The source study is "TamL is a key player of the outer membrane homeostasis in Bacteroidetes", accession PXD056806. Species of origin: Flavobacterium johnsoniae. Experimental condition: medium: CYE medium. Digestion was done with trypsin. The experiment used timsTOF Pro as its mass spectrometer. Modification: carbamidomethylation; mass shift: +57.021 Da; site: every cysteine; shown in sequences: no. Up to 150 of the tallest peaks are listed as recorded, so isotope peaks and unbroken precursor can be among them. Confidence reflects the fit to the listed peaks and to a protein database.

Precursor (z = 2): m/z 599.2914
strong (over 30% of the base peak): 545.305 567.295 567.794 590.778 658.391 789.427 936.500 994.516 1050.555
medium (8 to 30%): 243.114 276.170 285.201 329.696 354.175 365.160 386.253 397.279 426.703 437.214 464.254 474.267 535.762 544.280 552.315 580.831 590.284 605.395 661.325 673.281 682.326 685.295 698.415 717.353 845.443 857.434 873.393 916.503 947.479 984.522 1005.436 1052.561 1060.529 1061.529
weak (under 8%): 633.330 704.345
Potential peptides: {"M[+15.9949]GGFMIAEVAR": "99%"}
Modifications: oxidation on M1; Theoretical neutral mass: 1196.5682 Da; Error: +0.0 ppm; Bond coverage: 6 of 10; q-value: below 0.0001
Fragment annotation:
329.70	y6++
474.27	y4
545.31	y5
567.30	precursor-CH4SO++
567.79	precursor-CH4SO++ isotope
590.28	precursor-H2O++
590.78	precursor-NH3++
658.39	y6
789.43	y7
936.50	y8
1005.44	b10-H2O
1050.56	y10